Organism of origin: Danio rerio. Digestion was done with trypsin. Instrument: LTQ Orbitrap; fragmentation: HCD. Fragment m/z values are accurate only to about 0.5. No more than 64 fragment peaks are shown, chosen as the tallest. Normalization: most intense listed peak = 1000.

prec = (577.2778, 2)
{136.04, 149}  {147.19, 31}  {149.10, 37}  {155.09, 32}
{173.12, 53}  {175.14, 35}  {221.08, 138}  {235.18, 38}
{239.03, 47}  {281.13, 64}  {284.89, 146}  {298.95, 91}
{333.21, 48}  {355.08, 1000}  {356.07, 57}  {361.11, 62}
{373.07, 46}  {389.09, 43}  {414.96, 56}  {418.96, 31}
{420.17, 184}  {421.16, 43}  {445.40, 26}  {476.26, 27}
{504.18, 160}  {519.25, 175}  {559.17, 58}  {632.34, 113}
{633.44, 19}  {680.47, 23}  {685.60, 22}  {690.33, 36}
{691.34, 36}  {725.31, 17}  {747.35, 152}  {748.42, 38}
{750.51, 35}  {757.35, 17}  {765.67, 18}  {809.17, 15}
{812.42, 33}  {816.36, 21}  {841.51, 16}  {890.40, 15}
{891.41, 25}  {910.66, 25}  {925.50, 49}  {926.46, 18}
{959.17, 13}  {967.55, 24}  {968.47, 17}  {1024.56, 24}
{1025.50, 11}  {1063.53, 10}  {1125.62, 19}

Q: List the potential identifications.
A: EGGYDLVSGTR
Confidence: 99%
Alternatives: none

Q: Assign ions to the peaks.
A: 136.04: imm Y, 175.14: y1, 333.21: y3, 389.09: b4-18, 420.17: y4, 421.16: y4 isotope, 504.18: b5-18, 519.25: y5, 632.34: y6, 633.44: y6 isotope, 747.35: y7, 748.42: y7 isotope, 967.55: y9, 968.47: y9 isotope, 1024.56: y10, 1025.50: y10 isotope